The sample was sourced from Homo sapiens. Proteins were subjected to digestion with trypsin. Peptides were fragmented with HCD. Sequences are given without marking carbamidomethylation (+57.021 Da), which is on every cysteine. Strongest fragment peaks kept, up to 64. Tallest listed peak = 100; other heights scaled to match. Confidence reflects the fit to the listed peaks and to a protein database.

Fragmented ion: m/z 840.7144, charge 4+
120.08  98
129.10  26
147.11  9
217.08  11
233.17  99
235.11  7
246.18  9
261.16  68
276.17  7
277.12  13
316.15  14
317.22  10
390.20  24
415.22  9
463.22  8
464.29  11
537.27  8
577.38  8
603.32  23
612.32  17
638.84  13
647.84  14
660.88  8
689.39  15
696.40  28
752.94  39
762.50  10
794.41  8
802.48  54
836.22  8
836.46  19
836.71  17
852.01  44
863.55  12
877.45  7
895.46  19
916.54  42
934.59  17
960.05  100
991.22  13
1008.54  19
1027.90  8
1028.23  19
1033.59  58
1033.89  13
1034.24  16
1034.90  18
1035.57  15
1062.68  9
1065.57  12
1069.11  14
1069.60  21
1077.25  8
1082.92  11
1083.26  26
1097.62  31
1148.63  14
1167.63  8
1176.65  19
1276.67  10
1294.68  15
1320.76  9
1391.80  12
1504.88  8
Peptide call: IFEFKETLGTGAFSEVVLAEEKATGKLFAVK
Chance of being right: 0.99
Other contenders: none
PTMs: none
Calculated monoisotopic mass: 3358.8064 Da
Bonds covered: 26 of 30
Taxon: Homo sapiens
Measured neutral mass: 3358.828 Da
Order taken from the database: K5-E6, E20-K22, G25-K26
Peak identities: 120.08 -> imm(F), 129.10 -> y1-18, 147.11 -> y1, 217.08 -> int SE, 233.17 -> a2, 235.11 -> int FS, 246.18 -> y2, 261.16 -> b2, 276.17 -> int FK, 277.12 -> int FE, 316.15 -> int SEV, 317.22 -> y3, 390.20 -> b3, 415.22 -> int SEVV, 463.22 -> int FSEV, 464.29 -> y4, 537.27 -> b4, 577.38 -> y5, 603.32 -> b11-18^2, 612.32 -> b11^2, 638.84 -> b12-18^2, 647.84 -> b12^2, 660.88 -> y12^2, 689.39 -> y19^3, 696.40 -> y13^2, 752.94 -> y14^2, 762.50 -> y7, 794.41 -> b6, 802.48 -> y15^2, 836.22 -> prec-18^4, 836.46 -> prec-17^4, 836.71 -> prec-17^4 iso1, 852.01 -> y16^2, 863.55 -> y8, 877.45 -> b7-18, 895.46 -> b7, 916.54 -> y17^2, 934.59 -> y9, 960.05 -> y18^2, 1008.54 -> b8, 1033.59 -> y19^2, 1033.89 -> y29^3, 1065.57 -> b9, 1069.11 -> y20^2, 1069.60 -> y20^2 iso1, 1082.92 -> y30^3, 1083.26 -> y30^3 iso1, 1097.62 -> y21^2, 1176.65 -> y23^2, 1276.67 -> b12-18, 1294.68 -> b12, 1320.76 -> y12, 1391.80 -> y13, 1504.88 -> y14